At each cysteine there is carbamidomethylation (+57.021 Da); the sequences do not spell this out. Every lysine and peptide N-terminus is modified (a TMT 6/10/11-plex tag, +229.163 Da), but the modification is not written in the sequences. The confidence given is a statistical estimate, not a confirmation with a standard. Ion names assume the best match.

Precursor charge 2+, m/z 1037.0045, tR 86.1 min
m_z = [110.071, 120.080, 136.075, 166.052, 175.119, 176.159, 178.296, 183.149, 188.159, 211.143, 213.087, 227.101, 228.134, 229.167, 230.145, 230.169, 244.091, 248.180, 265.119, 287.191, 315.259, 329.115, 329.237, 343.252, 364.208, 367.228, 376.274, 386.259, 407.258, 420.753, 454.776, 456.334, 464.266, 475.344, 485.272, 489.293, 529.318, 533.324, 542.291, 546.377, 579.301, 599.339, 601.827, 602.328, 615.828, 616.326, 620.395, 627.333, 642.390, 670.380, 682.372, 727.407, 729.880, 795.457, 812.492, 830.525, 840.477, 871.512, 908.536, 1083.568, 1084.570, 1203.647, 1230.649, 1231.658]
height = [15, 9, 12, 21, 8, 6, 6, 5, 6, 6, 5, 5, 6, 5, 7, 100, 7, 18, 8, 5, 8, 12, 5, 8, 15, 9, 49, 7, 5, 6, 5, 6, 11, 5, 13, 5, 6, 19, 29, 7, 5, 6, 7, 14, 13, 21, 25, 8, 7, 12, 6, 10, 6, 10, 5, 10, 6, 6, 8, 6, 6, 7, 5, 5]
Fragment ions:
- 166.052: y1 +M[Oxidation]
- 329.115: y2 +Y
- 287.191: b1 +G
- 386.259: b2 +V
- 533.324: b3 +F
- 670.380: b4 +H
- 727.407: b5 +G
- 840.477: b6 +I
- 1083.568: b8 +EN
- 542.291: b8 2+
- 1230.649: b9 +F
- 615.828: b9 2+
- 265.119: y2-CH4SO
- 642.390: a4
- 812.492: a6
- 110.071: H immonium
- 120.080: F immonium
- 136.075: Y immonium
- 230.169: intact tag
- 1084.570: b8 iso1
- 1231.658: b9 iso1
Suggested sequence: GVFHGIENFINEASYM[Oxidation] - confident
Mods: oxidation on M16; Monoisotopic mass: 2071.9876 Da; Precursor mass error: +3.3 ppm; Matched intensity: 45%; Observed mass: 2071.994 Da; Termini: one end was not made by the enzyme; Residues the ladder does not order: E7-N8, I10-S14

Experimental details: Species listed for the study: Homo sapiens and Mus musculus. The sample: method: TMT isobaric labelling, high pH reversed-phase fractionation, nanoLC-MS/MS DDA; fraction: fraction 3. Digestion enzyme: trypsin. Which fragmentation method? HCD.